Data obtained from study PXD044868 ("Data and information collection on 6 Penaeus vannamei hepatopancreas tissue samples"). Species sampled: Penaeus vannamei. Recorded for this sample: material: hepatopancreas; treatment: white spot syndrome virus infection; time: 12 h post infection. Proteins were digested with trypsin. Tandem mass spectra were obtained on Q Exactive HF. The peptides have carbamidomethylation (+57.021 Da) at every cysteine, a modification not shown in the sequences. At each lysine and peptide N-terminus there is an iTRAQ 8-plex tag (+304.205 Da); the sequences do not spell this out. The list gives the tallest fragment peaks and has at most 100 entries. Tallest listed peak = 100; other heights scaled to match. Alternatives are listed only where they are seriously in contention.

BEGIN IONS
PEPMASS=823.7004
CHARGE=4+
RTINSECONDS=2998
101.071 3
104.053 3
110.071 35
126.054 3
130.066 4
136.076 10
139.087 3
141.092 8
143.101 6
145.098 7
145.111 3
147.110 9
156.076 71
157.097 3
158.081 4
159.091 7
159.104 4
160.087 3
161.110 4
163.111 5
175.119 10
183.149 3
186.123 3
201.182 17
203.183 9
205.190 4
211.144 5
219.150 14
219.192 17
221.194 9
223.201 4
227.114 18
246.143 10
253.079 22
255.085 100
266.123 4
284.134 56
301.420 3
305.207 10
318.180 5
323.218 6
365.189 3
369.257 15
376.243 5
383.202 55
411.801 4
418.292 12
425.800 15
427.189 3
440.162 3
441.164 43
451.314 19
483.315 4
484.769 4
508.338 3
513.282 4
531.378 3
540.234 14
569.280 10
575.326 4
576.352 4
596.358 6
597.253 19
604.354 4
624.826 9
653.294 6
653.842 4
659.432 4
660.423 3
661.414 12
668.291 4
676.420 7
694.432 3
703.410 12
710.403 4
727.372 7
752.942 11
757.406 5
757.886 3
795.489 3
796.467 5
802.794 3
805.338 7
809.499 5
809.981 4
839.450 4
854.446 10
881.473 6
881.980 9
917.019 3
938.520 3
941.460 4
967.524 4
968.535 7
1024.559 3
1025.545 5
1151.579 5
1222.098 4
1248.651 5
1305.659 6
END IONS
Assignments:
- 175.12: y1 +R
- 575.33: y4 +LTW
- 941.46: y8
- 1151.58: y10 +PL
- 1248.65: y11 +P
- 624.83: y11++
- 1305.66: y12 +G
- 369.26: b1++ +K
- 425.80: b2++ +I
- 596.36: b5++ +PED
- 703.41: b7++ +VD
- 752.94: b8++ +V
- 809.50: b9++ +L
- 365.19: y6-H2O++
- 917.02: b11-NH3++
- 104.05: Imm-M
- 110.07: Imm-H
- 159.09: Imm-W
Plausible peptides:
#1 KIPEDVDVLMTHGPPLGHGDLTWR 0.99
PTMs: only the fixed ones
Elemental formula: C134[13C]14H235N39[15N]2O41S
Monoisotopic mass: 3290.7695 Da
Precursor error: +0.9 ppm
Matched intensity: 16%
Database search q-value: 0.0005
Protein: Putative metallophosphoesterase MPPED2-like isoform X2 (C7M84_025571, A0A423TXU7)
Position in protein: 168-191